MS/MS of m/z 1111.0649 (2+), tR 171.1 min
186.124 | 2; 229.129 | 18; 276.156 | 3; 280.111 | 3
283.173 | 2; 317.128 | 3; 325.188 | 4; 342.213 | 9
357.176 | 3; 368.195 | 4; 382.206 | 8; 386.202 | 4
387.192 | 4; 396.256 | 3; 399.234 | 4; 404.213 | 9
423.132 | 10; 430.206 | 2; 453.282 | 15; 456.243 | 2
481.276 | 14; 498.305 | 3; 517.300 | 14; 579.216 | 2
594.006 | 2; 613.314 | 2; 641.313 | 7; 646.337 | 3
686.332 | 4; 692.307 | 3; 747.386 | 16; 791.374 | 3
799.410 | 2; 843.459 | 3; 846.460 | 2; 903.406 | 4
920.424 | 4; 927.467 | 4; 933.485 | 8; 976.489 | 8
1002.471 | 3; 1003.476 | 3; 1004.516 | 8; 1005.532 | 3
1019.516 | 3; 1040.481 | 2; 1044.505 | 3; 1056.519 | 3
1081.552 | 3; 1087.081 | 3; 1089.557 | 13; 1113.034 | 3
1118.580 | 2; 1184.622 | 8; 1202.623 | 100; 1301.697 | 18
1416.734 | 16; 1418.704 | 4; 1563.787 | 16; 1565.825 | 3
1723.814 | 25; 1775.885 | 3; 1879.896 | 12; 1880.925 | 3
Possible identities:
1. [Carbamyl]-GKLGVC[Carbamidomethyl]FDVPTASVTEIQEK	fairly high, 95%
PTMs: carbamylation on the N-terminus and carbamidomethylation on C6
Theoretical neutral mass: 2220.1096 Da
Precursor mass error: +2.5 ppm
Explained intensity: 77%
Protein: Nucleolar RNA helicase 2 (DDX21, Q9NR30)
Taxon: Homo sapiens
Observed mass: 2220.115 Da
Interpreted peaks:
ion	m/z
b2	229.129
y2	276.156
internal GVC[Carbamidomethyl]	317.128
b3-NH3	325.188
b3	342.213
internal PTAS	357.176
b4-NH3	382.206
y3-H2O	386.202
y3-NH3	387.192
b4	399.234
y3	404.213
internal C[Carbamidomethyl]FD	423.132
internal PTASV	456.243
b5-NH3	481.276
b5	498.305
y4	517.300
b6-NH3	641.313
y5	646.337
y6	747.386
y7	846.460
b8-NH3	903.406
b8	920.424
y8	933.485
b9-NH3	1002.471
b9-NH3 13C	1003.476
y9	1004.516
b9	1019.516
y11-H2O	1184.622
y11	1202.623
y12	1301.697
y13	1416.734
y14	1563.787
y15	1723.814
y17	1879.896

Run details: The sample was taken from Homo sapiens. Experimental condition: strain: LoVo. For digestion, trypsin was used. The technique used to fragment the peptides was HCD.